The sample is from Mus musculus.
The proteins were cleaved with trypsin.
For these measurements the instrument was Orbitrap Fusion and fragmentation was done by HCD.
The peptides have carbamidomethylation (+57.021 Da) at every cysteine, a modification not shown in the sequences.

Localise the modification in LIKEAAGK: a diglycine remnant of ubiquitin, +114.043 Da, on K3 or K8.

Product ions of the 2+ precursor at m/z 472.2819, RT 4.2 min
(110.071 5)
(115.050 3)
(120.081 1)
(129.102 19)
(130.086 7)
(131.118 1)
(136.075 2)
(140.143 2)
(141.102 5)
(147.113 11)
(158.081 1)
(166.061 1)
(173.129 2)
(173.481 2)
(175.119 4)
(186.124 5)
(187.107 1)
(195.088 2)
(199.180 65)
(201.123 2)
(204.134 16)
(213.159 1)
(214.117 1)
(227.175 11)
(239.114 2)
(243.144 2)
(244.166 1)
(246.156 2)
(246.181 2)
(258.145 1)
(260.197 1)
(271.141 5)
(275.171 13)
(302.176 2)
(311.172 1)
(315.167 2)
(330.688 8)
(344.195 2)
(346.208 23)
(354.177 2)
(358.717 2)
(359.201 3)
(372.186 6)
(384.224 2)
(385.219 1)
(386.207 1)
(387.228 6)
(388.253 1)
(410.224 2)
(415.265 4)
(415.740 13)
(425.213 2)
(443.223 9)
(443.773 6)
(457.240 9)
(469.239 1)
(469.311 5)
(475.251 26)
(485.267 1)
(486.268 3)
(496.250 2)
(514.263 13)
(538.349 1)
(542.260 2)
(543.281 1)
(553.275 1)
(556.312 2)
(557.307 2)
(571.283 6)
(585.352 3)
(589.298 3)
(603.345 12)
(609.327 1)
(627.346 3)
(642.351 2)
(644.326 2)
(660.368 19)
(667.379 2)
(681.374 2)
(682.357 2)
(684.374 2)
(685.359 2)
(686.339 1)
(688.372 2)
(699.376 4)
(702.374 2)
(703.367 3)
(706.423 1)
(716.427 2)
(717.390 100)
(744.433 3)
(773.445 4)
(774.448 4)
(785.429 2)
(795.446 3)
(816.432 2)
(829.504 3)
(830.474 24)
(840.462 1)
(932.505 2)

Agreement with y2 at 204.134, y4 at 346.208 and y5 at 475.251 is found for K3 but not for K8. It sits on K3: LIK(+114.04)EAAGK.

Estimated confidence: 0.99
Labelled peaks: 129.10 y1-H2O, 130.09 y1-NH3, 147.11 y1, 186.12 y2-H2O, 187.11 y2-NH3, 199.18 a2, 204.13 y2, 227.18 b2, 258.15 y3-NH3, 275.17 y3, 344.20 internal-K(+114.04)E-CO, 346.21 y4, 354.18 internal-K(+114.04)E-H2O, 359.20 y6^2, 372.19 internal-K(+114.04)E, 415.74 y7^2, 425.21 internal-K(+114.04)EA-H2O, 443.22 internal-K(+114.04)EA, 457.24 y5-H2O, 469.31 b3, 475.25 y5, 514.26 internal-K(+114.04)EAA, 556.31 internal-IK(+114.04)EA, 699.38 y6-H2O, 717.39 y6, 830.47 y7